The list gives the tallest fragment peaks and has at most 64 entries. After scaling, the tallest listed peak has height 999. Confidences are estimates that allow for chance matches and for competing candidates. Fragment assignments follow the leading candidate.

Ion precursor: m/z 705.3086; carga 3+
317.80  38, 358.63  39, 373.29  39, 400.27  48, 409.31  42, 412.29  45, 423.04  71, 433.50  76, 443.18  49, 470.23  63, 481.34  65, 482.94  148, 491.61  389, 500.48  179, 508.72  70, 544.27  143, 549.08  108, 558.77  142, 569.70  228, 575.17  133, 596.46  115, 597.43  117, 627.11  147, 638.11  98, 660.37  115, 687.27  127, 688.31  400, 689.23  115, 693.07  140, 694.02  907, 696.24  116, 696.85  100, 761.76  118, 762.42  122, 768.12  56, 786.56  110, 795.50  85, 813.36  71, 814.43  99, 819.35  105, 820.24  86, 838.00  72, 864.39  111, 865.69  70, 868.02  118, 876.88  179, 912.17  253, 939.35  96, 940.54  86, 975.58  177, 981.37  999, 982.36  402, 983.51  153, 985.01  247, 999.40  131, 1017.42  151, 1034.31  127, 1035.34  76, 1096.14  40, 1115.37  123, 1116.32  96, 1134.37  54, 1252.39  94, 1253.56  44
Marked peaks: no assignments
Matches: not identified
Measured neutral mass: 2112.904 Da

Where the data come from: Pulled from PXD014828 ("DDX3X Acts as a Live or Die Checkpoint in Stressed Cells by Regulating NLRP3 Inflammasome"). Source organism: Mus musculus. Sample details: material: bone marrow-derived macrophages; extract: antibody immunoprecipitate, in-gel trypsin/LysC digest. Proteins were digested with trypsin. The instrument used was Q Exactive. Fragments were measured at unit resolution, so match them within 0.5 m/z.